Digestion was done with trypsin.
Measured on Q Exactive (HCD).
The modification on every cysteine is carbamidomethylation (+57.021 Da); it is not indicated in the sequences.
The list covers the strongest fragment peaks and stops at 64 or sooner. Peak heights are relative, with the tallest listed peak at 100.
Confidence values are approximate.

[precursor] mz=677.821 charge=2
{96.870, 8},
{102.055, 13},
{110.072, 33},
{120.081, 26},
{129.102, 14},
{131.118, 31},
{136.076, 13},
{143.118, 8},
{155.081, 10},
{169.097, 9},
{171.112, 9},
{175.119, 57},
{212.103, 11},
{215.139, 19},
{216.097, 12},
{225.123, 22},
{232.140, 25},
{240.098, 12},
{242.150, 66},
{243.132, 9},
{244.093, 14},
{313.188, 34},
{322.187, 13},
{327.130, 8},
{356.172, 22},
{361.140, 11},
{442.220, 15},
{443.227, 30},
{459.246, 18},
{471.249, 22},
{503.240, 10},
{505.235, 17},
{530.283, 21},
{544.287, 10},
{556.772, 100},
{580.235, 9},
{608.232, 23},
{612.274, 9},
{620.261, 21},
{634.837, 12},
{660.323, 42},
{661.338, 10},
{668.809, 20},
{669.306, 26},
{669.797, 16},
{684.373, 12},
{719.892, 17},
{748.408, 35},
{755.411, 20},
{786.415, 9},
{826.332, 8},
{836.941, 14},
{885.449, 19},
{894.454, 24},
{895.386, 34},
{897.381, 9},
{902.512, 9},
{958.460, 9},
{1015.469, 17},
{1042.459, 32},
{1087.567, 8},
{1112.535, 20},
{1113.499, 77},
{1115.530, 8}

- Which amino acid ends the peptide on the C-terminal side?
  Residue: arginine (R).

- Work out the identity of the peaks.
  {"175.119": "y1", "232.140": "y2", "505.235": "y5", "620.261": "y6", "895.386": "y8", "1042.459": "y9", "1113.499": "y10", "242.150": "b2", "313.188": "b3", "612.274": "y11-H2O^2", "225.123": "b2-NH3", "443.227": "b4-NH3", "668.809": "precursor-H2O^2", "669.306": "precursor-NH3^2", "120.081": "F immonium"}

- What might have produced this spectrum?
  LQAFFQDASDGR
Certainty: 99%

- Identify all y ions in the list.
  y1, y2, y5, y6, y8, y9 and y10.